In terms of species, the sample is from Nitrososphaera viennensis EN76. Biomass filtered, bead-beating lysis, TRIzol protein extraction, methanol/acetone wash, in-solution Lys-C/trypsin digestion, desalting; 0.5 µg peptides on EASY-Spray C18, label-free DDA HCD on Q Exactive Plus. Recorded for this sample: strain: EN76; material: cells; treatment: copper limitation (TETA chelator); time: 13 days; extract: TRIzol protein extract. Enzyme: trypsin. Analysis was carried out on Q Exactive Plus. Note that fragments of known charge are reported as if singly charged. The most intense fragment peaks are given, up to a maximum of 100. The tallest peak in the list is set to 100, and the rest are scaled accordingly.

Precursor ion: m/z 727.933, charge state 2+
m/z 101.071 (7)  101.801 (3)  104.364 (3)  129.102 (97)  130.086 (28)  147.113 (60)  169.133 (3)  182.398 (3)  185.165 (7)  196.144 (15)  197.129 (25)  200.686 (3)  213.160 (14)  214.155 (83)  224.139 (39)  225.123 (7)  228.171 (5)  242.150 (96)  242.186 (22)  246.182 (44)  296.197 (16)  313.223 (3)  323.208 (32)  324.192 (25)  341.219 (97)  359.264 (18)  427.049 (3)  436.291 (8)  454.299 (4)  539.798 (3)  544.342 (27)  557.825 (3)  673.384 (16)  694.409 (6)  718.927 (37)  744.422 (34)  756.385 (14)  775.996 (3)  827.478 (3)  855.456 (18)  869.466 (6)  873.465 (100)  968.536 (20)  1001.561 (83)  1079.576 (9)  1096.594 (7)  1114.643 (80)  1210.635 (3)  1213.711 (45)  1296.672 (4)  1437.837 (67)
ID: QLVLKEAEGQLVK
Chance of being right: 99%
Next best: n/a
Formula: C65H115N17O20 | Matched intensity: 87% | Taxon: Nitrososphaera viennensis
What each peak is: y1 +K (147.113), y2 +V (246.182), y3 +L (359.264), y5 +GQ (544.342), y6 +E (673.384), y7 +A (744.422), y8 +E (873.465), y9 +K (1001.561), y10 +L (1114.643), y10(2+) (557.825), y11 +V (1213.711), b2 +QL (242.150), b3 +V (341.219), b4 +L (454.299), b9 (968.536), b10 +Q (1096.594), y1-H2O (129.102), y1-NH3 (130.086), y2-H2O (228.171), y8-H2O (855.456), b2-H2O (224.139), b2-NH3 (225.123), b3-H2O (323.208), b3-NH3 (324.192), b4-H2O (436.291), b6-NH3 (694.409), b10-NH3 (1079.576), b10-H2O(2+) (539.798), a1 (101.071), a2 (214.155), a3 (313.223), prec-H2O(2+) (718.927), int LV-CO (185.165), int LV (213.160), int LK (242.186)